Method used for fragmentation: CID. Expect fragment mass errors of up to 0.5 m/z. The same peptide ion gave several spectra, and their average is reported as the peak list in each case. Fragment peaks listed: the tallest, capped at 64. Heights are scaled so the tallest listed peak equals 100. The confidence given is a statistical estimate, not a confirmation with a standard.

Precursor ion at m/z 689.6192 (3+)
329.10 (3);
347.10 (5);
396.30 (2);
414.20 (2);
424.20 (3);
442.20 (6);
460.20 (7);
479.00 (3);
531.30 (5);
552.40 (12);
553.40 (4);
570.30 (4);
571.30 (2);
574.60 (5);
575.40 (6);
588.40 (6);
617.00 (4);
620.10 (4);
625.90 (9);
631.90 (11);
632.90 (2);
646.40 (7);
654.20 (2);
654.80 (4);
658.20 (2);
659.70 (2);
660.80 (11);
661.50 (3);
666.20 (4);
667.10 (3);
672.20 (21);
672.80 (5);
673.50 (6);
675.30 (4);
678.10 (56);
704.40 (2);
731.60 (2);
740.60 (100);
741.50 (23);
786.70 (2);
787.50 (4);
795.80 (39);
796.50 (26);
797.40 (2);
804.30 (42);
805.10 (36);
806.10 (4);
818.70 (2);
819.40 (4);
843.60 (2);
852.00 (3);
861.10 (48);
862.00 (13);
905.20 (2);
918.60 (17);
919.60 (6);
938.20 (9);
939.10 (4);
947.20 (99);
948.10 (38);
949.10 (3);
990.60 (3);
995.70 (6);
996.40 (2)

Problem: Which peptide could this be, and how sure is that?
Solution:
1. SSGDLQSC(+57.02)EFHDEPEMAK - 99%

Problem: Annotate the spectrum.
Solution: 347.10 b4, 552.40 y9²⁺, 570.30 b6-H2O, 575.40 y5, 588.40 b6, 625.90 y16-H2O³⁺, 631.90 y16³⁺, 660.80 y17³⁺, 675.30 b7, 704.40 y6, 740.60 y12²⁺, 795.80 b14²⁺, 804.30 y13²⁺, 819.40 y7, 861.10 y14²⁺, 918.60 y15²⁺, 938.20 y16-H2O²⁺, 947.20 y16²⁺, 990.60 y17²⁺